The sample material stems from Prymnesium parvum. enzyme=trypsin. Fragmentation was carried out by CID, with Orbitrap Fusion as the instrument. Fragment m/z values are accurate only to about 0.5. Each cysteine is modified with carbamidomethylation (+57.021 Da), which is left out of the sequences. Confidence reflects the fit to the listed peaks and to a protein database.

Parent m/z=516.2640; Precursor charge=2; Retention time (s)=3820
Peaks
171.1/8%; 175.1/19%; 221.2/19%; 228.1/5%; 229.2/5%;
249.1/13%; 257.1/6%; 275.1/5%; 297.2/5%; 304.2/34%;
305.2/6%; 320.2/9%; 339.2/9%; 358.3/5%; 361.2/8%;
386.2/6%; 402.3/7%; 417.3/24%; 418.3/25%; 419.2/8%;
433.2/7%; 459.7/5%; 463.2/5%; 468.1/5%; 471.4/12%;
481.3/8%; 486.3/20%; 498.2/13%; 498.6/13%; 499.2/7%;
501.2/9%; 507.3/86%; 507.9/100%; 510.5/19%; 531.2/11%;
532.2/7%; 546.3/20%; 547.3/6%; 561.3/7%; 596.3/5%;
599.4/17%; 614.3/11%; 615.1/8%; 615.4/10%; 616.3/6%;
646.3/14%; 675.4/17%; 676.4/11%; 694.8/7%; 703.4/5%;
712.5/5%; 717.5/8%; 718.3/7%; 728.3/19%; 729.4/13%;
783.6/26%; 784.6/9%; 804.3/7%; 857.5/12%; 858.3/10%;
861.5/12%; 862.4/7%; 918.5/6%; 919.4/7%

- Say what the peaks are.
  y1+ 175.1
y2+ 361.2
y3+ 418.3
y4+ 531.2
y5+ 646.3
y6+ 717.5
y7+ 804.3
y8+ 861.5
y9+ 918.5
y9++ 459.7
b2+ 171.1
b3+ 228.1
b5+ 386.2
b6+ 501.2
b7+ 614.3
b9+ 857.5
b4-H2O+ 297.2
b7-H2O+ 596.3
a5+ 358.3
precursor-H2O++ 507.3
y3+ isotope 419.2
y8+ isotope 862.4

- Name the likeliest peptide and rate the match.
  1) LGGSADIGWR, probability 0.99

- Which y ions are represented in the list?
  y1, y2, y3, y4, y5, y6, y7, y8 and y9.

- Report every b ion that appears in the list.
  b2, b3, b5, b6, b7 and b9.